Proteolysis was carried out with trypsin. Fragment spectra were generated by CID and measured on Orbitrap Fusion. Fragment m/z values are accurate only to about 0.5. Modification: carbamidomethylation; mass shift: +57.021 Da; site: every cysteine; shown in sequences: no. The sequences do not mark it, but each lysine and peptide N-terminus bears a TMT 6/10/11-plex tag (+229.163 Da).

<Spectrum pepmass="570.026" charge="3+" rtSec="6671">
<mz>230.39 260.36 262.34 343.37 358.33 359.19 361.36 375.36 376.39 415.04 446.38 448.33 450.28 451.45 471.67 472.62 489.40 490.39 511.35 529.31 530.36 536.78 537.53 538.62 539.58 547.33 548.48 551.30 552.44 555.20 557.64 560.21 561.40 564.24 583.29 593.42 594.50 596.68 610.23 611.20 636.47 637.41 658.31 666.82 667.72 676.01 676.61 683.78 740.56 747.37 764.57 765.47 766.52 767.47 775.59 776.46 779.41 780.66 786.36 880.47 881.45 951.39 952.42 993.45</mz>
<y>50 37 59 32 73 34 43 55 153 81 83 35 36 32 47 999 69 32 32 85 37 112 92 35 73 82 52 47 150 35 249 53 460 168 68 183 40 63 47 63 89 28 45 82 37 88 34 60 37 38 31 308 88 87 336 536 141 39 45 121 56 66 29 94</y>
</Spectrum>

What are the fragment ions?
b4 2+ (472.62) | y4 (765.47) | prec-H2O 3+ (564.24) | y1 (376.39) | y5 (880.47) | b5 2+ (536.78) | y6 (993.45) | y3 (636.47) | y4 13C (766.52) | y7 2+ (676.01) | b7 2+ (666.82) | b3 2+ (415.04) | y2 (489.40) | y5 13C (881.45) | y3 13C (637.41)

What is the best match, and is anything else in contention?
- QKIDEFLK (confident)

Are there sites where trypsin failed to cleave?
The missed-cleavage count is 1, with no cut after K2.

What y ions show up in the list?
y1, y2, y3, y4, y5, y6 and y7.

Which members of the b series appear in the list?
b3, b4, b5 and b7.